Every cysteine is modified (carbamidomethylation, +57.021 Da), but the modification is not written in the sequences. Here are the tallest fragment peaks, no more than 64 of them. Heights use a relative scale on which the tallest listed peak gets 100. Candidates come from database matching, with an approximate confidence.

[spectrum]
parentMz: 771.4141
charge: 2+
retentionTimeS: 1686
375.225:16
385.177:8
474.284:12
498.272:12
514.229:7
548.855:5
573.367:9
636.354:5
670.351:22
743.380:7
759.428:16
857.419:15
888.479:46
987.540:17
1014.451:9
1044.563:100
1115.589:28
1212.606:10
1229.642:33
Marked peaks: y_3 = 375.225, y_4 = 474.284, y_5 = 573.367, y_7 = 759.428, y_8 = 888.479, y_9 = 987.540, y_10 = 1044.563, y_11 = 1115.589, y_12 = 1229.642, b_5 = 498.272, y_12-NH3 = 1212.606, y_13-H2O++ = 670.351, b_7-H2O = 636.354
First choice: IAQNAGVEGEVVVEK, 0.99
Chemical formula: C66H112N18O24; Calculated monoisotopic mass: 1540.8097 Da; Precursor error: +2.6 ppm; Backbone bonds with an ion: 9 of 14; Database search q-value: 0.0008; Peptide ends: one end was not made by the enzyme

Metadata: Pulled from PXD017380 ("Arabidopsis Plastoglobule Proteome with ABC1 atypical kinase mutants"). The biological source of the sample is Arabidopsis thaliana. The sample: strain: Col-0; time: 2.5 weeks growth; medium: soil, 16 hour photoperiod. Peptides were generated by digestion with trypsin. MS used: Q Exactive.